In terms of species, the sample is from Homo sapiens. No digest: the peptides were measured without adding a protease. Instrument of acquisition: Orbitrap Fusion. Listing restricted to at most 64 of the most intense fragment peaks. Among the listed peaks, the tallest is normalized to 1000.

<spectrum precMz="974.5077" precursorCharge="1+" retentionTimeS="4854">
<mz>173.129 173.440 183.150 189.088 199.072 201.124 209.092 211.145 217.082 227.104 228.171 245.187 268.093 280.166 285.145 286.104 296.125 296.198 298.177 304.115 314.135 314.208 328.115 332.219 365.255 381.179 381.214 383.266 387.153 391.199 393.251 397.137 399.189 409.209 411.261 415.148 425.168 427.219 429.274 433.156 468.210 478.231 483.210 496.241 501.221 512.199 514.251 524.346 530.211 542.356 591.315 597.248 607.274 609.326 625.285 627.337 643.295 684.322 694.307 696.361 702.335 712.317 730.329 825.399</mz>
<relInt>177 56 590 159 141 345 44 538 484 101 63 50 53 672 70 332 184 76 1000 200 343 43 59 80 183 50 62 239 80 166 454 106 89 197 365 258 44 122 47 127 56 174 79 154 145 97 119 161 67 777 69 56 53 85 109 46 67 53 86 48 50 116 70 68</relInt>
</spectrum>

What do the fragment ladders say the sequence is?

The precursor ion (m/z 974.5077, charge 1+) has a neutral mass of 973.500 Da.

y-ion series, C-terminus onward, starting at 19.018 (water plus a proton):
y2 245.187: +226.169 = maybe L/I + L/I
y3 332.219: +87.032 = S
y5 542.356: +210.137 = maybe L/I + P; order not shown
The last y ion falls 432.15 short of MH+, which corresponds to an unresolved gap

The b series is read from the N-terminus and starts from a proton (1.007):
b2 217.082: +216.075 = maybe C + L/I, or D + T, or E + S; order not shown
b3 304.115: +87.033 = S
b4 433.156: +129.041 = E
b5 530.211: +97.055 = P
b6 643.295: +113.084 = L/I
b7 730.329: +87.034 = S
Remainder from the last b ion to MH+ minus water: 226.17 = maybe L/I + L/I

Result: {216.075}SEPLS{226.169}, incomplete where a mass is shown. L is written for L/I.

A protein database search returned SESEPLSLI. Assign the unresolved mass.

216.075 = SE (calculated 216.075)
226.169 = LI (calculated 226.168)
Whole peptide: calculated 973.497 Da, measured 973.500.

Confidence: 0.99
Ions assigned: 298.18 [int PLS]; 542.36 [y5+]; 280.17 [int PLS-H2O]; 217.08 [b2+]; 411.26 [int PLSL]; 314.14 [int SEP]; 415.15 [b4-H2O+]; 304.12 [b3+]; 296.13 [int SEP-H2O]; 524.35 [y5-H2O+]; 189.09 [a2+]; 433.16 [b4+]; 427.22 [int SEPL]; 712.32 [b7-H2O+]; 625.29 [b6-H2O+]; 512.20 [b5-H2O+]; 332.22 [y3+]; 730.33 [b7+]; 825.40 [b8-H2O+]; 643.30 [b6+]; 530.21 [b5+]; 702.34 [a7+]; 245.19 [y2+]; 314.21 [y3-H2O+]